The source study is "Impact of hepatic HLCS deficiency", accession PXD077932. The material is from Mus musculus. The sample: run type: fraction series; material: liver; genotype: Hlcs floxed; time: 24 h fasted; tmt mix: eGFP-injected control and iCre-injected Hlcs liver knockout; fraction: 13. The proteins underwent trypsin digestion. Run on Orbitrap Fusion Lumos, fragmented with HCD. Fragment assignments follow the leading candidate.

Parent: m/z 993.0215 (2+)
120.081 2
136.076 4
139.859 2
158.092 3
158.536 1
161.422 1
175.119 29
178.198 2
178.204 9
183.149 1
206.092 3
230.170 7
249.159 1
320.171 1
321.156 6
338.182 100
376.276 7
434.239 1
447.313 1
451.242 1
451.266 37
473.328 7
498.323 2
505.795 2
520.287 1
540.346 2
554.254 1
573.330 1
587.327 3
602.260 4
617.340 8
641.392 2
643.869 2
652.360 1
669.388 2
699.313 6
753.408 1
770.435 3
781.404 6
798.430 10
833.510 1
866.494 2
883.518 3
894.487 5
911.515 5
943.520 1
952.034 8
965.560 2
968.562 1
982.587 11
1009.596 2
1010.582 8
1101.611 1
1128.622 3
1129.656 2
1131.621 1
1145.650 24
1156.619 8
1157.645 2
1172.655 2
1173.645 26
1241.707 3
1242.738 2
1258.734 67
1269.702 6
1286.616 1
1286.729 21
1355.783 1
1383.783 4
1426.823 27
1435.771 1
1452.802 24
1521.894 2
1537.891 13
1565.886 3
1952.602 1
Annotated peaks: 175.119 y1 +R; 338.182 y2 +Y; 451.266 y3 +I; 602.260 y4 +C[Trioxidation]; 699.313 y5 +P; 540.346 b3 +[TMT6plex]-GPR; 669.388 b4 +E; 798.430 b5 +E; 911.515 b6 +I; 1010.582 b7 +V; 505.795 b7++; 1173.645 b8 +Y; 587.327 b8++; 1286.729 b9 +L; 643.869 b9++; 1383.783 b10 +P; 158.092 y1-NH3; 320.171 y2-H2O; 321.156 y2-NH3; 434.239 y3-NH3; 652.360 b4-NH3; 781.404 b5-NH3; 894.487 b6-NH3; 1156.619 b8-NH3; 1269.702 b9-NH3; 641.392 a4; 770.435 a5; 883.518 a6; 982.587 a7; 1145.650 a8; 1258.734 a9; 1355.783 a10; 136.076 immonium Y; 230.170 cleaved tag
Proposed peptide: [TMT6plex]-GPREEIVYLPC[Trioxidation]IYR
Conf.: 90%
Also possible: -
PTMs: a TMT 6/10/11-plex tag on the N-terminus and trioxidation on C11 | Calculated monoisotopic mass: 1984.0291 Da | Matched intensity: 73% | Backbone bonds with an ion: 11 of 13